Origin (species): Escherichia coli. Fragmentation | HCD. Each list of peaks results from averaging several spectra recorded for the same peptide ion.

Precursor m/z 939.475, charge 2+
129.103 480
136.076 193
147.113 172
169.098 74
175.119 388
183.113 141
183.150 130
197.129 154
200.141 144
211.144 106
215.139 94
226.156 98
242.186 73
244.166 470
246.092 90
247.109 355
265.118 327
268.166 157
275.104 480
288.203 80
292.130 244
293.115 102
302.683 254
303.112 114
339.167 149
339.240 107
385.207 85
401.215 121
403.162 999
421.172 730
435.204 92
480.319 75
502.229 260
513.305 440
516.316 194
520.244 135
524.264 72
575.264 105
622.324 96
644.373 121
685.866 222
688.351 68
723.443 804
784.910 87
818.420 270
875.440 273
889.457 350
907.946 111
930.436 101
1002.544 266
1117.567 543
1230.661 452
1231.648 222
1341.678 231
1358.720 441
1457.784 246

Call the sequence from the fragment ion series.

Neutral precursor mass: 1876.935 Da, from m/z 939.475 at charge 2+.

y series read C-terminus first; origin at water plus a proton (19.018):
y1 147.113: +128.095 = K
y2 244.166: +97.053 = P
y 516.316: +272.150 = a stretch of undetermined residues
y 644.373: +128.057 = Q
y 818.420: +174.047 = a gap, perhaps A + C, or S + S
y 889.457: +71.037 = A
y 1002.544: +113.087 = L/I
y 1117.567: +115.023 = D
y 1230.661: +113.094 = L/I
y 1358.720: +128.059 = Q
y 1457.784: +99.064 = V
What remains between the final y ion and the whole peptide (MH+)? 420.16 = a stretch of undetermined residues

Beginning at a proton (1.007), read the b ions from the N-terminus:
b2 293.115: +292.108 = a gap, perhaps E + Y
b3 421.172: +128.057 = Q
b4 520.244: +99.072 = V

Sequence with mass gaps: <gap 292.108>QVQLDLA<gap 174.047>Q<gap 272.150>PK. L is written for L/I.

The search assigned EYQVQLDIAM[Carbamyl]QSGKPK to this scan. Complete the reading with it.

292.108 Da is EY, whose residues add up to 292.106.
174.047 Da is M[Carbamyl], whose residues add up to 174.046.
272.150 Da is SGK, whose residues add up to 272.148.
The peptide's calculated mass is 1876.935 Da.

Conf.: near certain
Interpreted peaks: y1-H2O (129.103) | Y immonium (136.076) | y1 (147.113) | y2-H2O (226.156) | y2 (244.166) | AM[Carbamyl] internal (246.092) | a2 (265.118) | b2-H2O (275.104) | YQ internal (292.130) | b2 (293.115) | M[Carbamyl]Q internal (303.112) | QSGK internal (401.215) | b3-H2O (403.162) | b3 (421.172) | b4-H2O (502.229) | y5 (516.316) | b4 (520.244) | y6 (644.373) | y14-NH3^2 (784.910) | y7 (818.420) | y8 (889.457) | y9 (1002.544) | y10 (1117.567) | y11 (1230.661) | y11 M+1 (1231.648) | y12-NH3 (1341.678) | y12 (1358.720) | y13 (1457.784)